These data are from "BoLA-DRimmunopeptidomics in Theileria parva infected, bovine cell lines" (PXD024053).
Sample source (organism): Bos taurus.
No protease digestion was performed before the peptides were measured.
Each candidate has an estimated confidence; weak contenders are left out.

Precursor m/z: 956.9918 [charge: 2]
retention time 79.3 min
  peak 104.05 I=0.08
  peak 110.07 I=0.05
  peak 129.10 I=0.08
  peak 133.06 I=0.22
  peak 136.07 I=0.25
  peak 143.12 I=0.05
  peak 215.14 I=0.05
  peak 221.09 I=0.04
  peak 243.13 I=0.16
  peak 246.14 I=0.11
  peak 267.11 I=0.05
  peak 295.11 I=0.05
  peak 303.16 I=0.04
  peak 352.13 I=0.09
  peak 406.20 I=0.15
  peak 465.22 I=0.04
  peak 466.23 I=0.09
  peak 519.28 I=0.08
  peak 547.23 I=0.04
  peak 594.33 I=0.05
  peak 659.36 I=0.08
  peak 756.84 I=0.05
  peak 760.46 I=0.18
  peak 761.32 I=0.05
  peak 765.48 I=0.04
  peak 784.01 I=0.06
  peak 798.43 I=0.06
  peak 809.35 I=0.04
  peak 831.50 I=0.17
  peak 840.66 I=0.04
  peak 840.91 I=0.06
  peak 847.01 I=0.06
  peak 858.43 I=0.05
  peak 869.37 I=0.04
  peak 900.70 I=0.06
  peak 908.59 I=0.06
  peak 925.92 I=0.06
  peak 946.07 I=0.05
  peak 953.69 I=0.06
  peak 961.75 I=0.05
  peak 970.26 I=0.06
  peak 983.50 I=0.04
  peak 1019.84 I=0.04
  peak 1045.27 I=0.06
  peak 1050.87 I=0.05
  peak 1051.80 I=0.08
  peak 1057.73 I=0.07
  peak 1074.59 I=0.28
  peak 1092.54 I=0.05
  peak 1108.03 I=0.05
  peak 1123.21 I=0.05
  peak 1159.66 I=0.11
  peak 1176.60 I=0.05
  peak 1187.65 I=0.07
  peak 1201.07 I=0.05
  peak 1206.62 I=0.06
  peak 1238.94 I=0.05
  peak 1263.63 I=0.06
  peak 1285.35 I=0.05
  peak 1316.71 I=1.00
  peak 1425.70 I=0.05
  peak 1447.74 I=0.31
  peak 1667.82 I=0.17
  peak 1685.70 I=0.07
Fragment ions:
133.06 y_1 +N
246.14 y_2 +I
303.16 y_3 +G
466.23 y_4 +Y
243.13 b_2 +LE
406.20 b_3 +Y
519.28 b_4 +L
760.46 b_6 +KI
831.50 b_7 +A
1074.59 b_9 +QD
1187.65 b_10 +L
594.33 b_10^2+
1316.71 b_11 +E
1447.74 b_12 +M
1667.82 b_14 +YG
215.14 a_2
1159.66 a_10
221.09 internal YG
267.11 internal MY-28
295.11 internal MY
352.13 internal MYG
465.22 internal MYGI
104.05 M immonium
136.07 Y immonium
Possible sequences: {"LEYLKIAQDLEMYGIN": "99%"}
Mass error: +2.0 ppm | Share of listed intensity explained: 64% | Cleavages seen: 12 of 15 | From protein: Ezrin (EZR, P31976) | Neutral mass: 1911.969 Da | Residues the ladder does not order: L1-E2, K5-I6, Q8-D9